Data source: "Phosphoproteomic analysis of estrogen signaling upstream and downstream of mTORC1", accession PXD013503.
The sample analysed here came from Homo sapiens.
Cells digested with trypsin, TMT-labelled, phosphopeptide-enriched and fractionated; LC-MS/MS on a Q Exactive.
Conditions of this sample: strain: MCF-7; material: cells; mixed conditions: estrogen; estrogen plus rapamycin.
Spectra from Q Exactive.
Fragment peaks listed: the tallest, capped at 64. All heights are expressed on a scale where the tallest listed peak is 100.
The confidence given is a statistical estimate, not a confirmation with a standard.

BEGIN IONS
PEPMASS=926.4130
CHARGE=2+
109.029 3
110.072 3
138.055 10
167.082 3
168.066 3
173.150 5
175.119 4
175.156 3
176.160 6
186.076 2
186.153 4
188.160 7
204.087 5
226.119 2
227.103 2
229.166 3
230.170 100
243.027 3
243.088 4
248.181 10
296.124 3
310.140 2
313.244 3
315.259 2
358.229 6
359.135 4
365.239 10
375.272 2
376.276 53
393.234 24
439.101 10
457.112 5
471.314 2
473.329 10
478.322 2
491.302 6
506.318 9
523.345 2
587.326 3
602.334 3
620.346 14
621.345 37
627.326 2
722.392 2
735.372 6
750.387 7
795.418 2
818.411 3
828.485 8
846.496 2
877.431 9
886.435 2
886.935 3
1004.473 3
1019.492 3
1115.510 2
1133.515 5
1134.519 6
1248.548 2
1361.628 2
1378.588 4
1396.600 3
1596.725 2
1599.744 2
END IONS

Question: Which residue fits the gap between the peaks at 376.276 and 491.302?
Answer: For a gap of 115.026, the match is aspartate (D), with residue mass 115.027.

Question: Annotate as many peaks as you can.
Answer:
230.170 intact tag
365.239 a_1
376.276 y_1
393.234 b_1
478.322 a_2
491.302 y_2
506.318 b_2
602.334 y_3-H2O
620.346 y_3
621.345 b_3
722.392 a_4
735.372 y_4
750.387 b_4
818.411 y_5-H3PO4
877.431 p-H3PO4++
1004.473 y_7-H3PO4
1019.492 b_7-H3PO4
1133.515 y_8-H3PO4
1134.519 b_8-H3PO4
1248.548 y_9-H3PO4
1361.628 y_10-H3PO4
1378.588 b_10-H3PO4

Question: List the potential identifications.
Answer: [TMT6plex]-YLDEGET[Phospho]DEDK[TMT6plex] (0.90)